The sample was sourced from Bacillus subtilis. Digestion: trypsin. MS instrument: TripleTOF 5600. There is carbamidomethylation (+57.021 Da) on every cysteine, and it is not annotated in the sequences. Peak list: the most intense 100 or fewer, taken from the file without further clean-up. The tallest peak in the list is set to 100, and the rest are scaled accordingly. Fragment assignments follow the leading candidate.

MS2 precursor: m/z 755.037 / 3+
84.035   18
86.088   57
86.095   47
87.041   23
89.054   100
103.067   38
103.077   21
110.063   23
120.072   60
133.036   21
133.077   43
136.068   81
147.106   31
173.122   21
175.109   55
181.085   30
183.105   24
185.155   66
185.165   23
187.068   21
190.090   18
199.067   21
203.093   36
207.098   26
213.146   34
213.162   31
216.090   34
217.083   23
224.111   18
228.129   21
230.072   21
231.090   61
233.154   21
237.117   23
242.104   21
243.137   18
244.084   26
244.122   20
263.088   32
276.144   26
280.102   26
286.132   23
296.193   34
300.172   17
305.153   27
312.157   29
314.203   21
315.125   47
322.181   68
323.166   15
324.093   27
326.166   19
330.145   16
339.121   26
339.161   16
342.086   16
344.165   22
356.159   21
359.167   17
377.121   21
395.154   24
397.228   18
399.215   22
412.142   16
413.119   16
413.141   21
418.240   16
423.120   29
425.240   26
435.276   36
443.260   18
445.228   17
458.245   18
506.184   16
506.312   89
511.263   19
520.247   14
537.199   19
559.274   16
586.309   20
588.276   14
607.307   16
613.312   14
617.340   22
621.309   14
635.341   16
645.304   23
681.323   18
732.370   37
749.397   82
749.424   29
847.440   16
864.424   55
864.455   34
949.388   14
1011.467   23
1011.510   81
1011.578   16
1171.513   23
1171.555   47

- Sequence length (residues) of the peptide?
  19 residues long.

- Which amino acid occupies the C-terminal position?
  Arginine [R].

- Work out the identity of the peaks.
  506.31 is y4, 749.40 is y6, 1011.51 is y8, 322.18 is y2, 864.42 is y7, 86.10 is Imm-L/I, 732.37 is y6-NH3, 435.28 is y3, 296.19 is b3-H2O, 213.16 is b2, 425.24 is b4-H2O, 185.17 is a2, 1171.51 is y9, 617.34 is y5-H2O, 314.20 is b3, 443.26 is b4, 635.34 is y5, 418.24 is y3-NH3

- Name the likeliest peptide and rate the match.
  LVTEINTGTYCFDNEALFR
Estimated confidence: firm, 99%

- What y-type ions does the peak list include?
  y2, y3, y4, y5, y6, y7, y8 and y9.

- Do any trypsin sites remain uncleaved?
  Zero missed sites.

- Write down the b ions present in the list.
  b2, b3 and b4.

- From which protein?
  Bifunctional protein GlmU (glmU, P14192), residues 165 to 183.